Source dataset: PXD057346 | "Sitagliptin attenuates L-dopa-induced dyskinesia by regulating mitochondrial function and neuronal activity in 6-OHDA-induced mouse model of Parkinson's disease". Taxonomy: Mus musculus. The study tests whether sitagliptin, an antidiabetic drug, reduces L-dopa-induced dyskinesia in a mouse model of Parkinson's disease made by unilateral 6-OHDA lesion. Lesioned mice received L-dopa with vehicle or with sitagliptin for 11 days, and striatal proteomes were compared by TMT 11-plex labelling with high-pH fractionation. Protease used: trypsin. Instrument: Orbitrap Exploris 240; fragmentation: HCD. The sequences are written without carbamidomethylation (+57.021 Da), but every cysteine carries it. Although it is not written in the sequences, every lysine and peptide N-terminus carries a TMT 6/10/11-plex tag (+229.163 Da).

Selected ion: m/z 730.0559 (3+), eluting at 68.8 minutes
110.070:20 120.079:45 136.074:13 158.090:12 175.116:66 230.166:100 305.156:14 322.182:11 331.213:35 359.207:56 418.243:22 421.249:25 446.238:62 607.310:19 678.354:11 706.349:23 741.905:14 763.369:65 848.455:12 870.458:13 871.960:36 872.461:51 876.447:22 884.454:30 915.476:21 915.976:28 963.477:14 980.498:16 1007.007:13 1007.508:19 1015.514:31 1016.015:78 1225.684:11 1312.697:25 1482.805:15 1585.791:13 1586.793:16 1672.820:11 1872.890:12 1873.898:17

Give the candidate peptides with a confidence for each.
  ESPYGLSFNKGEVFR (99%)

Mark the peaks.
120.079,F immonium
136.074,Y immonium
158.090,y1-NH3
175.116,y1
230.166,whole tag
305.156,y2-NH3
322.182,y2
331.213,a1
359.207,b1
418.243,a2
421.249,y3
446.238,b2
607.310,y5
678.354,a4
706.349,b4
741.905,y11++
763.369,b5
848.455,a6
871.960,y13++
872.461,y13++ 13C
876.447,b6
884.454,b12++
915.476,y14++
915.976,y14++ 13C
963.477,b7
1312.697,y9
1482.805,y11